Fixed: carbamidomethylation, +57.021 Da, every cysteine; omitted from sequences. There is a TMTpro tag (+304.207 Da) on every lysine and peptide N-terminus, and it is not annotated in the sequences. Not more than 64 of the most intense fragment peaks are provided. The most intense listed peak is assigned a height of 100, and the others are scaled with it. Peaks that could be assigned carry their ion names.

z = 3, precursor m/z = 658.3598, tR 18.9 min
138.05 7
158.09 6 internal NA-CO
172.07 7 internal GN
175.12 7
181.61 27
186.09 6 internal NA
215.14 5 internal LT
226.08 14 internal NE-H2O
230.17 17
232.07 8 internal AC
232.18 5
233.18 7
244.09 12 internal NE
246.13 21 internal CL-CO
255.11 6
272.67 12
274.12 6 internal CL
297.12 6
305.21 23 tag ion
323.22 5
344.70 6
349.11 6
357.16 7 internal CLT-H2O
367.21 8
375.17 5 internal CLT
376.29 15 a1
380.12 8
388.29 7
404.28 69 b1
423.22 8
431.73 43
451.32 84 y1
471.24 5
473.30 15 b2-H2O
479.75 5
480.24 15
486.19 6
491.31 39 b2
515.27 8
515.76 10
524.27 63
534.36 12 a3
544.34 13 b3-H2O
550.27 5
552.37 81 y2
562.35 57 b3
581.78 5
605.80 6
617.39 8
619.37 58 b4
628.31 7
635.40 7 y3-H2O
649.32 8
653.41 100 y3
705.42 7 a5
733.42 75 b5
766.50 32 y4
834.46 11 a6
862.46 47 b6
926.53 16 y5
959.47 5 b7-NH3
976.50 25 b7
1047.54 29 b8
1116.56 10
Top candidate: VSAGNENACLTTK (confidence 99%)
Modified residues: only the fixed ones
Formula: C70[13C]14H143N19[15N]4O28S
Precursor mass error: +1.6 ppm
Intensity explained: 72%
Bond coverage: 12 of 12
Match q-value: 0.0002
Protein: Terminal uridylyltransferase 7 (TUT7, Q5VYS8)
Location: 409-421
Protein's organism: Homo sapiens
Observed mass: 1972.058 Da
Order not shown by the fragments: none

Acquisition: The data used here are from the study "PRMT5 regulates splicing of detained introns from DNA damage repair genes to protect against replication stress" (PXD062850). organism=Homo sapiens. Conditions of this sample: material: Merkel cell carcinoma cells. Peptides were produced with trypsin as the protease. Spectra were recorded on Orbitrap Eclipse using HCD fragmentation.